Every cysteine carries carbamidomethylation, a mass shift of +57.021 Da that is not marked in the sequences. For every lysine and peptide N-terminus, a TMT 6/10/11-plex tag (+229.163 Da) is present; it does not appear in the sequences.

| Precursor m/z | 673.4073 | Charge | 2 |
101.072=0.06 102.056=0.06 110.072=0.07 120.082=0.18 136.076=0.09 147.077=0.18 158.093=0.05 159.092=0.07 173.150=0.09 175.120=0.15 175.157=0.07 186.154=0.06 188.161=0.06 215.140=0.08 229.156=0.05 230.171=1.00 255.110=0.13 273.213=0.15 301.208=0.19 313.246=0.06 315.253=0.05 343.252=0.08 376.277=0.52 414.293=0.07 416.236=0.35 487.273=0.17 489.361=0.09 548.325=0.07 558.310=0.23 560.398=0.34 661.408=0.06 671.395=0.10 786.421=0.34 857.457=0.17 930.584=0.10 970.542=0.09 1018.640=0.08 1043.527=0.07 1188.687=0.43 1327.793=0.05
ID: ADAAIDAIK
Chance of being right: 99%
Mass error: -1.3 ppm; Intensity explained: 61%; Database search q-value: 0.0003; Precursor neutral mass: 1344.800 Da; Cleavage: one end was not made by the enzyme; Stretches of unproven order: none
Ions assigned:
230.171 → cleaved tag
376.277 → y(1)
416.236 → b(2)
560.398 → y(3)
786.421 → b(6)
558.310 → b(4)
301.208 → b(1)
857.457 → b(7)
487.273 → b(3)
273.213 → a(1)
930.584 → y(7)
671.395 → b(5)
489.361 → y(2)
970.542 → b(8)

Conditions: Sample origin: Cupriavidus necator H16. Sample conditions: strain: H16; material: cells. Proteolysis: trypsin. Instrument for these spectra: Q Exactive. Fragment m/z values are singly charged equivalents where a charge could be assigned, and as recorded otherwise.